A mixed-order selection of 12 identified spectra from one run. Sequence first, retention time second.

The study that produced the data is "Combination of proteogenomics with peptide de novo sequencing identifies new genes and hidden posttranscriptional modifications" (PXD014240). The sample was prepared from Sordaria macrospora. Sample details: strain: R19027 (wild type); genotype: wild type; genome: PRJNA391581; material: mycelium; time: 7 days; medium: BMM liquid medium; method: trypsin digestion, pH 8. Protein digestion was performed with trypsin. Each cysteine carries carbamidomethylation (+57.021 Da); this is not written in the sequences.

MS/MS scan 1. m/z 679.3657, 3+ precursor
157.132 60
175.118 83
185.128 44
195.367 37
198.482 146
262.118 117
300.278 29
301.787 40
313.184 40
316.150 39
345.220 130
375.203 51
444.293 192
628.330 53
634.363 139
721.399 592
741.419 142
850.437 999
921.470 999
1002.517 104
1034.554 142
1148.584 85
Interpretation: LAQDSLLFNLAESW(+3.99)VGLR - 0.90
Matched peaks: 850.437 [y7], 921.470 [y8], 721.399 [y6], 444.293 [y4], 1034.554 [y9], 741.419 [b7], 634.363 [y5], 345.220 [y3], 262.118 [internal FN], 1002.517 [b9], 1148.584 [y10], 175.118 [y1], 157.132 [a2], 628.330 [b6], 375.203 [internal LFN], 185.128 [b2], 313.184 [b3], 316.150 [internal DSL]
Elution time: 112.0 minutes

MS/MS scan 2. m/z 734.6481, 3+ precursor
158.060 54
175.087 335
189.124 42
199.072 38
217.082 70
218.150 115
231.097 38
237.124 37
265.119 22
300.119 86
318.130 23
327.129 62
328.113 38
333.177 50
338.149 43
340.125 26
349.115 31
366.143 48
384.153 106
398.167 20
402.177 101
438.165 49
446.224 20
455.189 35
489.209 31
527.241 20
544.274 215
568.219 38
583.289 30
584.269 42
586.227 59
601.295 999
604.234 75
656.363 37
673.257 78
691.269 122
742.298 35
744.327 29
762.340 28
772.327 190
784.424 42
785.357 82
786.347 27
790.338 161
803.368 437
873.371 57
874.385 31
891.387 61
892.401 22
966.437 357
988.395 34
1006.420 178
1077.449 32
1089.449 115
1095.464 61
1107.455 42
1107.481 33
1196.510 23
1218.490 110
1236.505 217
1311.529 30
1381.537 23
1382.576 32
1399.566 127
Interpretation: TYHSDSVTDTEYW(+15.99)GPNDAK - 0.90
Matched peaks: 601.295 [y6], 803.368 [y7], 966.437 [y8], 1236.505 [b11], 544.274 [y5], 772.327 [b7-H2O], 1006.420 [b9], 790.338 [b7], 1399.566 [b12], 691.269 [b6], 218.150 [y2], 1089.449 [b10-H2O], 1218.490 [b11-H2O], 384.153 [internal GPND], 402.177 [b3], 300.119 [internal TDT-H2O], 785.357 [y7-H2O], 673.257 [b6-H2O], 604.234 [b5], 217.082 [internal TD], 327.129 [internal PND], 1095.464 [y9], 891.387 [b8], 586.227 [b5-H2O], 873.371 [b8-H2O], 333.177 [y3], 366.143 [internal YW(+15.99)], 338.149 [internal YW(+15.99)-CO], 584.269 [y6-NH3], 1107.455 [b10], 231.097 [internal TE], 199.072 [internal TD-H2O], 237.124 [a2], 988.395 [b9-H2O], 489.209 [b4], 583.289 [y6-H2O], 762.340 [a7], 786.347 [y7-NH3], 340.125 [internal HSD], 1196.510 [y10], 318.130 [internal TDT], 265.119 [b2], 398.167 [internal PNDA], 527.241 [y5-NH3]
Elution time: 31.1 minutes

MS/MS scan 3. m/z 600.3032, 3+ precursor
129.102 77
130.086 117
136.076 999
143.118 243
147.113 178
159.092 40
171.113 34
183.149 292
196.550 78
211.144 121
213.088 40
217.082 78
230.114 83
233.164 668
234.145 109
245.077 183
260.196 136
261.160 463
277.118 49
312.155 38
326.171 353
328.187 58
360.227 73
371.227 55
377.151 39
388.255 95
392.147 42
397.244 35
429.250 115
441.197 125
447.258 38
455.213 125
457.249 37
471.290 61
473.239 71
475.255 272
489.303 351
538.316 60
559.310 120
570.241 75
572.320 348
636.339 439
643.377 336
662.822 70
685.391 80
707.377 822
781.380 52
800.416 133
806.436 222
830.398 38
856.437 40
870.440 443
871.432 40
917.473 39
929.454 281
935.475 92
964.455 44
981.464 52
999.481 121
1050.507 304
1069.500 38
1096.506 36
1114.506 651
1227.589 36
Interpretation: FLVDPIDEYAM(+15.99)TQLK - 0.99
Matched peaks: 136.076 [Imm-Y], 707.377 [y6], 233.164 [a2], 1114.506 [y9], 261.160 [b2], 870.440 [y7], 636.339 [y5], 326.171 [internal DPI], 489.303 [y4], 643.377 [y6-CH4SO], 1050.507 [y9-CH4SO], 183.149 [internal PI-CO], 929.454 [b8], 475.255 [b4], 806.436 [y7-CH4SO], 245.077 [internal DE], 147.113 [y1], 260.196 [y2], 800.416 [b7], 441.197 [internal DPID], 455.213 [internal PIDE], 211.144 [internal PI], 999.481 [y8], 130.086 [y1-NH3], 388.255 [y3], 230.114 [internal TQ], 685.391 [b6], 217.082 [internal DE-CO], 129.102 [y1-H2O], 360.227 [b3], 662.822 [y11++], 471.290 [y4-H2O], 328.187 [internal LVD], 371.227 [y3-NH3], 981.464 [y8-H2O], 213.088 [internal DP], 377.151 [internal M(+15.99)TQ], 447.258 [a4], 312.155 [internal VDP], 457.249 [b4-H2O], 1227.589 [y10], 1096.506 [y9-H2O]
Elution time: 77.0 minutes

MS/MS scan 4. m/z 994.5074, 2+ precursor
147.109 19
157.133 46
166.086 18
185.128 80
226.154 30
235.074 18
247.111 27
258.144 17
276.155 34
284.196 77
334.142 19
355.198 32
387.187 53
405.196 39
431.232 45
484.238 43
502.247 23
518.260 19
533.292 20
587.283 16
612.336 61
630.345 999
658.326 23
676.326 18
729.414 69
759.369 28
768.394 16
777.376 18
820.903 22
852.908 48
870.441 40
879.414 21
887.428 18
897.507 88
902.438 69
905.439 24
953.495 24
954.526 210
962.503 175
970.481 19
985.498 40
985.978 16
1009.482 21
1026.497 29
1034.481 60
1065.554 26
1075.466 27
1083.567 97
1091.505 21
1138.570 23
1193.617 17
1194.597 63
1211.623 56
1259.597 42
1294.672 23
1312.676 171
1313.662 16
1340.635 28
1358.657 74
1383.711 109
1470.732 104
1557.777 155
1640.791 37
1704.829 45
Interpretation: AIVM(+15.99)SSATQEGPAVPKEEK - 0.99
Matched peaks: 630.345 [y5], 954.526 [y9], 962.503 [parent-CH4SO++], 1312.676 [y12], 1557.777 [y15], 1383.711 [y13], 1470.732 [y14], 1083.567 [y10], 897.507 [y8], 185.128 [b2], 284.196 [b3], 1358.657 [b14], 729.414 [y6], 902.438 [y17++], 1194.597 [y11-NH3], 612.336 [y5-H2O], 1034.481 [b10], 1211.623 [y11], 387.187 [y3-H2O], 852.908 [y16++], 157.133 [a2], 431.232 [b4], 484.238 [internal PKEE], 1259.597 [b13], 870.441 [y17-CH4SO++], 985.498 [parent-H2O++], 405.196 [y3], 276.155 [y2], 355.198 [internal PKE], 226.154 [internal PK], 759.369 [b8-H2O], 1340.635 [b14-H2O], 247.111 [internal VM(+15.99)], 1065.554 [y10-H2O], 905.439 [b9], 658.326 [b7-H2O], 1294.672 [y12-H2O], 1091.505 [b11], 533.292 [y4], 970.481 [b10-CH4SO], 334.142 [internal VM(+15.99)S], 518.260 [b5], 777.376 [b8], 676.326 [b7], 887.428 [b9-H2O], 235.074 [internal M(+15.99)S], 258.144 [y2-H2O], 1193.617 [y11-H2O], 985.978 [parent-NH3++], 587.283 [b6-H2O]
Elution time: 23.0 minutes

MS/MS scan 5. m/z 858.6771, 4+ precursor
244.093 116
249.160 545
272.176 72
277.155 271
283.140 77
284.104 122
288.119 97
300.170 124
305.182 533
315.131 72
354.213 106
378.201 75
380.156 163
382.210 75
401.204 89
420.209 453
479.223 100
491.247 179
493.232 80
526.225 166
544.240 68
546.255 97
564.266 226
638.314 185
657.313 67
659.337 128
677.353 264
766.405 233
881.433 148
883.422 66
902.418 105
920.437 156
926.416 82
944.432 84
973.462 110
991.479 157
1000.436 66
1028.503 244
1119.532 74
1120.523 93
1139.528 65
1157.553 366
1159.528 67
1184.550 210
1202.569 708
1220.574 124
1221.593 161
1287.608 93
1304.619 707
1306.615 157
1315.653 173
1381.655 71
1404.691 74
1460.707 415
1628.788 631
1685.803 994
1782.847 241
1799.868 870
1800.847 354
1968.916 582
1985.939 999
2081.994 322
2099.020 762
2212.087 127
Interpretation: LYTDAINEAQTILWNGPAGVFEFDKFAN(+0.98)GTK - 0.99
Matched peaks: 1985.939 [y18], 1685.803 [y16], 1799.868 [y17], 2099.020 [y19], 1202.569 [b11-H2O], 1304.619 [y11], 1628.788 [y15], 1968.916 [y18-NH3], 249.160 [a2], 305.182 [y3], 420.209 [y4], 1460.707 [y13], 1157.553 [y10], 2081.994 [y19-NH3], 277.155 [b2], 677.353 [b6], 1028.503 [y9], 1782.847 [y17-NH3], 766.405 [y7], 564.266 [b5], 638.314 [y6], 491.247 [y5], 1315.653 [b12-H2O], 991.479 [b9], 920.437 [b8], 881.433 [y8], 659.337 [b6-H2O], 2212.087 [y20], 1220.574 [b11], 300.170 [internal LW], 244.093 [internal NE], 973.462 [b9-H2O], 902.418 [b8-H2O], 288.119 [internal TDA], 546.255 [b5-H2O], 1287.608 [y11-NH3], 401.204 [internal TDAI], 493.232 [b4], 283.140 [internal GPAG], 378.201 [b3], 1119.532 [b10], 272.176 [internal LW-CO], 315.131 [internal NEA], 1139.528 [y10-H2O]
Elution time: 109.3 minutes

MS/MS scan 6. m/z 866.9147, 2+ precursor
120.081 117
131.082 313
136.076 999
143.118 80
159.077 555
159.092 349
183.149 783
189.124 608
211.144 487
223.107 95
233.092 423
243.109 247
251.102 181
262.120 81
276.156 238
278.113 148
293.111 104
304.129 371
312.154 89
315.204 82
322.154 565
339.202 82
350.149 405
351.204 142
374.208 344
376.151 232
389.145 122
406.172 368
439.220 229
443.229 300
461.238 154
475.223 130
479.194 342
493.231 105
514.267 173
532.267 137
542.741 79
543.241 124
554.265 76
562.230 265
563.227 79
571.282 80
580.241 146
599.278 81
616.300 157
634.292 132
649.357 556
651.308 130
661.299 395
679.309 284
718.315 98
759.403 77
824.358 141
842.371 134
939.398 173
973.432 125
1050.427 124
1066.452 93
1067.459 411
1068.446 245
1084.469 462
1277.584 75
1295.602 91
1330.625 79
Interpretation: WYETVYNQPIYSAV - 0.99
Matched peaks: 136.076 [Imm-Y], 183.149 [internal PI-CO], 189.124 [y2], 322.154 [a2], 649.357 [y6], 159.077 [internal SA], 211.144 [internal PI], 1084.469 [b8], 233.092 [internal YS-H2O], 350.149 [b2], 661.299 [b5-H2O], 406.172 [internal YNQ], 159.092 [Imm-W], 374.208 [internal PIY], 479.194 [b3], 131.082 [internal SA-CO], 679.309 [b5], 562.230 [b4-H2O], 243.109 [internal NQ], 276.156 [y3], 439.220 [y4], 251.102 [internal YS], 939.398 [b7-NH3], 461.238 [internal PIYS], 278.113 [internal YN], 580.241 [b4], 824.358 [b6-H2O], 842.371 [b6], 493.231 [internal YETV], 293.111 [internal YE], 223.107 [internal YS-CO], 339.202 [internal QPI], 759.403 [y7-H2O], 1277.584 [b10-NH3]
Elution time: 80.4 minutes

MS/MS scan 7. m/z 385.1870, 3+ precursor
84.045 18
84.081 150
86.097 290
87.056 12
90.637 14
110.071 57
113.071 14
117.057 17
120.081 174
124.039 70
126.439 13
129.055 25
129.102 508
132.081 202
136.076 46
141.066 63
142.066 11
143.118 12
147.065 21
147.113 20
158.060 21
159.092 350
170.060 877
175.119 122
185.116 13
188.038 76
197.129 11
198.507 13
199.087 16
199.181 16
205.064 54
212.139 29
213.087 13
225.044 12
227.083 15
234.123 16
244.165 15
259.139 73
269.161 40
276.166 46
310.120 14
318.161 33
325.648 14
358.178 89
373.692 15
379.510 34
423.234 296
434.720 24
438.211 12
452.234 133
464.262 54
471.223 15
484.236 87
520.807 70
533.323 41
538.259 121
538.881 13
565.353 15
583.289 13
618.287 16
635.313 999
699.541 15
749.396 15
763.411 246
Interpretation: WGM(+15.99)KPDFTR - 0.99
Matched peaks: 635.313 [y5], 159.092 [Imm-W], 423.234 [y3], 763.411 [y6], 120.081 [Imm-F], 84.081 [Imm-K-NH3], 452.234 [y8-CH4SO++], 175.119 [y1], 538.259 [y4], 484.236 [y8++], 259.139 [y2-NH3], 205.064 [internal GM(+15.99)], 276.166 [y2], 379.510 [parent-NH3+++], 318.161 [y5++], 618.287 [y5-NH3], 373.692 [y6-NH3++], 213.087 [internal PD]
Elution time: 22.9 minutes

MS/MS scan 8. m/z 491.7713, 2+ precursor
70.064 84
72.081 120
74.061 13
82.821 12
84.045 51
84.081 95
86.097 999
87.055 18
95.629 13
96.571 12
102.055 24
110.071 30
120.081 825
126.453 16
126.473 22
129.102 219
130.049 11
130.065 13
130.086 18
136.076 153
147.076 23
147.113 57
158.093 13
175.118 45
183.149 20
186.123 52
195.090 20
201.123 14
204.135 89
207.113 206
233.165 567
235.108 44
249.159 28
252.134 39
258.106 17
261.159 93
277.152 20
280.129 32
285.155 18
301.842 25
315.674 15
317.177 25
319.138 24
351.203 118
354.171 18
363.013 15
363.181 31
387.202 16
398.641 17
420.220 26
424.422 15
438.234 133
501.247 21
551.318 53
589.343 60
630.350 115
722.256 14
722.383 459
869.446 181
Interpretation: LFGNLSFGK - 0.99
Matched peaks: 86.097 [Imm-L/I], 120.081 [Imm-F], 233.165 [a2], 722.383 [y7], 129.102 [y1-H2O], 207.113 [internal SF-CO], 869.446 [y8], 438.234 [y4], 351.203 [y3], 84.081 [Imm-K-NH3], 261.159 [b2], 204.135 [y2], 147.113 [y1], 551.318 [y5], 186.123 [y2-H2O], 235.108 [internal SF], 420.220 [y4-H2O], 319.138 [internal FGN], 87.055 [Imm-N], 130.086 [y1-NH3], 285.155 [internal GNL], 201.123 [internal LS]
Elution time: 55.9 minutes

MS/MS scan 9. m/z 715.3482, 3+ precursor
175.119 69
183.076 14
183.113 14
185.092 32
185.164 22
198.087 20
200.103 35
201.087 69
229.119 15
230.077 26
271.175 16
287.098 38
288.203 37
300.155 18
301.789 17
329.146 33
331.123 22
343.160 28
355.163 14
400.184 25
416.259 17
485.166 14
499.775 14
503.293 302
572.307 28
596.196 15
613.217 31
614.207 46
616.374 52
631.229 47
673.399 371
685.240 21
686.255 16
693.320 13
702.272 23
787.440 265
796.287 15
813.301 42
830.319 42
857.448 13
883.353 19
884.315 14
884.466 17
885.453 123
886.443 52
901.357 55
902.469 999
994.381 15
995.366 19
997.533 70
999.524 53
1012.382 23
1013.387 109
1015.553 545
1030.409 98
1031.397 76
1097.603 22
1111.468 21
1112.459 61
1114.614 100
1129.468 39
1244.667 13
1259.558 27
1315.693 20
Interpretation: GSADGNEAQAEVLN(+0.98)NGLSQIR - 0.95; GSADGNEAQAEVLNN(+0.98)GLSQIR - 0.05
The site of the modification is ambiguous.
Matched peaks (first sequence): 902.469 [y8], 1015.553 [y9], 673.399 [y6], 503.293 [y4], 787.440 [y7], 885.453 [y8-NH3], 1013.387 [b11-NH3], 1114.614 [y10], 1030.409 [b11], 997.533 [y9-H2O], 201.087 [internal EA], 175.119 [y1], 1112.459 [b12-NH3], 901.357 [b10], 616.374 [y5], 631.229 [b7], 614.207 [b7-NH3], 813.301 [b9-NH3], 830.319 [b9], 1129.468 [b12], 287.098 [internal DGN], 288.203 [y2], 200.103 [internal AQ], 329.146 [internal EAQ], 613.217 [b7-H2O], 343.160 [internal LN(+0.98)N], 230.077 [internal N(+0.98)N], 400.184 [internal EAQA], 1012.382 [b11-H2O], 702.272 [b8], 331.123 [b4], 1097.603 [y10-NH3], 1111.468 [b12-H2O], 685.240 [b8-NH3], 198.087 [b3-H2O], 883.353 [b10-H2O], 300.155 [internal AEV], 884.466 [y8-H2O], 416.259 [y3], 271.175 [y2-NH3], 229.119 [internal EV], 183.076 [internal EA-H2O], 499.775 [y9-NH3++], 485.166 [b6-NH3]
Elution time: 52.1 minutes

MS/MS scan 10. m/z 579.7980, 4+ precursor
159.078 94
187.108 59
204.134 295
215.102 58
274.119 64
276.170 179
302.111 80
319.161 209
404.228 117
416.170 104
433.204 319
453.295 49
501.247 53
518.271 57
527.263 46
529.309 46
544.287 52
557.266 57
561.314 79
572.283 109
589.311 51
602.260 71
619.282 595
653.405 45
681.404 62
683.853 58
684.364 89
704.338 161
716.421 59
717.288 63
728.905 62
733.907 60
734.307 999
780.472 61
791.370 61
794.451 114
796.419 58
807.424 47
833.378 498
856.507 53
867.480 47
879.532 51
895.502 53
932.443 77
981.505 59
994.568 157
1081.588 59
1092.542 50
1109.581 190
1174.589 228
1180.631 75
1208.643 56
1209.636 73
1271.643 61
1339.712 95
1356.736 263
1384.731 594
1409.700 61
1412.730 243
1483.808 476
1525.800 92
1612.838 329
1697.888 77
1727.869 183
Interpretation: FKQNADSLNRPIVVDWNN(+0.98)GK - 0.99
Matched peaks: 734.307 [y6], 619.282 [y5], 1384.731 [b12], 833.378 [y7], 1483.808 [b13], 1612.838 [y14], 433.204 [y4], 204.134 [y2], 1356.736 [a12], 1412.730 [y12], 1174.589 [b10], 319.161 [y3], 1727.869 [y15], 276.170 [b2], 704.338 [b6], 404.228 [b3], 572.283 [b5-NH3], 416.170 [y4-NH3], 1525.800 [y13], 684.364 [b12-NH3++], 302.111 [internal DW], 561.314 [a5], 1697.888 [b15], 932.443 [y8], 602.260 [y5-NH3], 274.119 [internal DW-CO], 717.288 [y6-NH3], 791.370 [b7], 1271.643 [b11], 187.108 [y2-NH3], 215.102 [internal VD], 683.853 [b12-H2O++], 518.271 [b4], 501.247 [b4-NH3], 589.311 [b5]
Elution time: 43.4 minutes

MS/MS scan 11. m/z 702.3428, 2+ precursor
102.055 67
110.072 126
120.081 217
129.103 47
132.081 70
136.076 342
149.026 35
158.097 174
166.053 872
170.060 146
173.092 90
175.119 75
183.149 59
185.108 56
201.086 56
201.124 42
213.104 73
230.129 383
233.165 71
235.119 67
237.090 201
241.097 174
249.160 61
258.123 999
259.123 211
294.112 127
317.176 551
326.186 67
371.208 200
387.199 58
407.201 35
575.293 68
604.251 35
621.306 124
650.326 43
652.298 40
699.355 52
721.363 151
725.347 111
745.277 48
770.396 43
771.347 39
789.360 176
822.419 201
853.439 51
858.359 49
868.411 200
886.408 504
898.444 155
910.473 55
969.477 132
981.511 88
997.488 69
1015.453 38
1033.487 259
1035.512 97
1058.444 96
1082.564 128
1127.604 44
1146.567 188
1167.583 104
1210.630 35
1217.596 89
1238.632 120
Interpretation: WAIFPHTGSLGAM(+15.99) - 0.99
Matched peaks: 258.123 [b2], 166.053 [y1], 886.408 [y9], 230.129 [a2], 1033.487 [y10], 120.081 [Imm-F], 237.090 [y2], 868.411 [y9-H2O], 371.208 [b3], 1146.567 [y11], 789.360 [y8], 969.477 [y10-CH4SO], 1082.564 [y11-CH4SO], 294.112 [y3], 110.072 [Imm-H], 1238.632 [b12], 1167.583 [b11], 173.092 [y2-CH4SO], 1217.596 [y12], 997.488 [b9], 575.293 [b11-H2O++], 102.055 [y1-CH4SO], 235.119 [internal PH], 853.439 [b7], 201.124 [internal SL], 652.298 [y7], 771.347 [y8-H2O], 1210.630 [a12], 407.201 [y4]
Elution time: 65.8 minutes

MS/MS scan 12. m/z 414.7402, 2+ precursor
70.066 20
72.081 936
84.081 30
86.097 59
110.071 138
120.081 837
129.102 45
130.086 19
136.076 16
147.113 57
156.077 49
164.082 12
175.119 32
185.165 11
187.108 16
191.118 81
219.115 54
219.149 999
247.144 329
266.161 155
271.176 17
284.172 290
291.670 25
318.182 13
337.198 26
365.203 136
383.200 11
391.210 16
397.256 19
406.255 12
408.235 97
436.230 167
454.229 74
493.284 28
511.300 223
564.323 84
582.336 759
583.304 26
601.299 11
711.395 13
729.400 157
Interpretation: VFAGGIHK - 0.99
Matched peaks: 219.149 [a2], 72.081 [Imm-V], 120.081 [Imm-F], 582.336 [y6], 247.144 [b2], 284.172 [y2], 511.300 [y5], 729.400 [y7], 266.161 [y2-H2O], 110.071 [Imm-H], 365.203 [y7++], 86.097 [Imm-L/I], 147.113 [y1], 129.102 [y1-H2O], 84.081 [Imm-K-NH3], 291.670 [y6++], 397.256 [y3], 130.086 [y1-NH3], 318.182 [b3]
Elution time: 20.7 minutes